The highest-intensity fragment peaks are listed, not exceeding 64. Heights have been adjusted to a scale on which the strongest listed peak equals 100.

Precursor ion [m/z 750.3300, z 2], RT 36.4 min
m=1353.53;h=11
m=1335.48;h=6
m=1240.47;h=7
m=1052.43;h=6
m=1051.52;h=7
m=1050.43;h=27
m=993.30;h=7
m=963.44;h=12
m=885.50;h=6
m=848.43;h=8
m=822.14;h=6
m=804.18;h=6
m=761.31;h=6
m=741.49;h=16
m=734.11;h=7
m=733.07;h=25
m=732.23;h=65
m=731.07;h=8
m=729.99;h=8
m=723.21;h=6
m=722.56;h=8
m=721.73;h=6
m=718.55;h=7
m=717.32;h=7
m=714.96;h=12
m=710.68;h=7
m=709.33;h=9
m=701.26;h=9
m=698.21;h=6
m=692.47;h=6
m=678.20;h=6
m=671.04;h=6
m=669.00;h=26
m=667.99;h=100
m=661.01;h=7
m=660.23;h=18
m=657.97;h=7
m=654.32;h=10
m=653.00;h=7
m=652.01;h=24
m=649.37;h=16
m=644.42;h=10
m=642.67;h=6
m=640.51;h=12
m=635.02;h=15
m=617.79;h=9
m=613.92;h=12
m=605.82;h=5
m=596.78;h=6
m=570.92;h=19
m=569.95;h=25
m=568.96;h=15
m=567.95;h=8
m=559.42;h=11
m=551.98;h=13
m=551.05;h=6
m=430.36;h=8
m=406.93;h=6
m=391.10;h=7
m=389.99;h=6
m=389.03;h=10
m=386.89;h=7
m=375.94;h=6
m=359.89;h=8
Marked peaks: 430.36 [y4], 559.42 [y5], 660.23 [y6], 761.31 [y7], 848.43 [y8], 963.44 [y9], 1050.43 [y10], 605.82 [y11++], 649.37 [y12++], 652.01 [b6], 1240.47 [b12], 1353.53 [b13], 822.14 [b8-H2O], 1335.48 [b13-H2O], 741.49 [prec-H2O++], 653.00 [b6 isotope], 1051.52 [y10 isotope]
Peptide candidates:
1. DSSC(+57.02)SDSTTEGLIK, 0.99
PTMs: carbamidomethylation on C4 | Error: -0.2 ppm | Intensity explained: 25% | Backbone bonds with an ion: 11 of 13 | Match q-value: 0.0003 | Order not shown by the fragments: D1-S2, G11-L12

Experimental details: The digesting enzyme was trypsin. The fragments were produced by CID. The fragment scans are low resolution (about ±0.5 m/z).